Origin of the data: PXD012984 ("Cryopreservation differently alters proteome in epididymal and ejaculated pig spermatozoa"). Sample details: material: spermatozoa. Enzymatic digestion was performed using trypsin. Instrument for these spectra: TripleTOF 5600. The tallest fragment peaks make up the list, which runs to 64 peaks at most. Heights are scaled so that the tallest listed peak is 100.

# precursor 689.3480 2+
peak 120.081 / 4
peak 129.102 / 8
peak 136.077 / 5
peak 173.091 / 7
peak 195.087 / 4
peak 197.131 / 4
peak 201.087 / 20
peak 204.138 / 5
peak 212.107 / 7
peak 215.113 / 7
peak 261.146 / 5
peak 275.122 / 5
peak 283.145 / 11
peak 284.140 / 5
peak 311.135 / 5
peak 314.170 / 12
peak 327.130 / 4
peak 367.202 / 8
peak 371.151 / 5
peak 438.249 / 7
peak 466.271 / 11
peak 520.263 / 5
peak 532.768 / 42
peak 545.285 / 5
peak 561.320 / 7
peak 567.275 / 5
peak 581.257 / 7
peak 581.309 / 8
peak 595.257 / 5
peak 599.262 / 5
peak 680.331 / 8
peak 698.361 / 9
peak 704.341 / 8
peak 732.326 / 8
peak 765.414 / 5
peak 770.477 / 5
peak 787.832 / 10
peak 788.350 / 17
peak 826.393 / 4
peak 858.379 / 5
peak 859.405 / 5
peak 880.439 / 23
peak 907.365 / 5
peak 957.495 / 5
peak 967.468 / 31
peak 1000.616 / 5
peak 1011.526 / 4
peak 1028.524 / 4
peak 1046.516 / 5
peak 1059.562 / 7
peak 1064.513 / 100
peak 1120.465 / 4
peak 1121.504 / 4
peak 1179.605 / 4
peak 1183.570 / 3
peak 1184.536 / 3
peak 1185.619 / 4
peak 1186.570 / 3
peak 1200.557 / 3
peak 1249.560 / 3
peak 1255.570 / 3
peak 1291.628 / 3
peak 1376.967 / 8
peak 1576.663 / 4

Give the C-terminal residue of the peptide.
K = lysine.

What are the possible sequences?
EALPSDALDVYGK [0.99]

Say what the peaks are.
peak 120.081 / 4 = none
peak 129.102 / 8 = y1-H2O
peak 136.077 / 5 = imm(Y)
peak 173.091 / 7 = a2
peak 195.087 / 4 = none
peak 197.131 / 4 = none
peak 201.087 / 20 = b2
peak 204.138 / 5 = y2
peak 212.107 / 7 = none
peak 215.113 / 7 = none
peak 261.146 / 5 = none
peak 275.122 / 5 = none
peak 283.145 / 11 = none
peak 284.140 / 5 = none
peak 311.135 / 5 = none
peak 314.170 / 12 = b3
peak 327.130 / 4 = none
peak 367.202 / 8 = y3
peak 371.151 / 5 = none
peak 438.249 / 7 = none
peak 466.271 / 11 = y4
peak 520.263 / 5 = none
peak 532.768 / 42 = y10++
peak 545.285 / 5 = none
peak 561.320 / 7 = none
peak 567.275 / 5 = none
peak 581.257 / 7 = none
peak 581.309 / 8 = none
peak 595.257 / 5 = none
peak 599.262 / 5 = none
peak 680.331 / 8 = p-H2O++
peak 698.361 / 9 = none
peak 704.341 / 8 = none
peak 732.326 / 8 = none
peak 765.414 / 5 = y7
peak 770.477 / 5 = none
peak 787.832 / 10 = none
peak 788.350 / 17 = none
peak 826.393 / 4 = none
peak 858.379 / 5 = none
peak 859.405 / 5 = none
peak 880.439 / 23 = y8
peak 907.365 / 5 = none
peak 957.495 / 5 = none
peak 967.468 / 31 = y9
peak 1000.616 / 5 = none
peak 1011.526 / 4 = none
peak 1028.524 / 4 = none
peak 1046.516 / 5 = y10-H2O
peak 1059.562 / 7 = none
peak 1064.513 / 100 = y10
peak 1120.465 / 4 = none
peak 1121.504 / 4 = none
peak 1179.605 / 4 = none
peak 1183.570 / 3 = none
peak 1184.536 / 3 = none
peak 1185.619 / 4 = none
peak 1186.570 / 3 = none
peak 1200.557 / 3 = none
peak 1249.560 / 3 = none
peak 1255.570 / 3 = none
peak 1291.628 / 3 = none
peak 1376.967 / 8 = none
peak 1576.663 / 4 = none